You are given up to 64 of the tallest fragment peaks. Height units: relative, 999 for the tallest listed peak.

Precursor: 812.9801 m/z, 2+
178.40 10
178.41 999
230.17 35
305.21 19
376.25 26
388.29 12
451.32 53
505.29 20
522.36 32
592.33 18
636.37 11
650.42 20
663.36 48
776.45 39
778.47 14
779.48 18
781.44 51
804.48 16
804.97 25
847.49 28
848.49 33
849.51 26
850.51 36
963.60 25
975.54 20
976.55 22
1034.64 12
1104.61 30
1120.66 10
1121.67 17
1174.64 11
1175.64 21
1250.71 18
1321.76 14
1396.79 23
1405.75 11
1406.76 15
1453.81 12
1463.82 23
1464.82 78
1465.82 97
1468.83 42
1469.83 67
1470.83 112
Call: [+304.2071]-AESALAQQAK[+304.2071] [0.99]
Elemental formula: C58[13C]14H123N15[15N]4O22 | Monoisotopic mass: 1623.9441 Da | Share of listed intensity explained: 18% | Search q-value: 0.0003 | Organism: Homo sapiens
Peak identities: 305.21 (tag ion); 376.25 (b1+); 451.32 (y1+); 505.29 (b2+); 522.36 (y2+); 592.33 (b3+); 650.42 (y3+); 663.36 (b4+); 776.45 (b5+); 778.47 (y4+); 847.49 (b6+); 849.51 (y5+); 975.54 (b7+); 976.55 (b7+ iso1); 1120.66 (y8+); 1174.64 (b9+)

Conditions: The analysed material came from Homo sapiens. Digestion: trypsin. MS2 spectra: HCD, acquired on Orbitrap Fusion Lumos.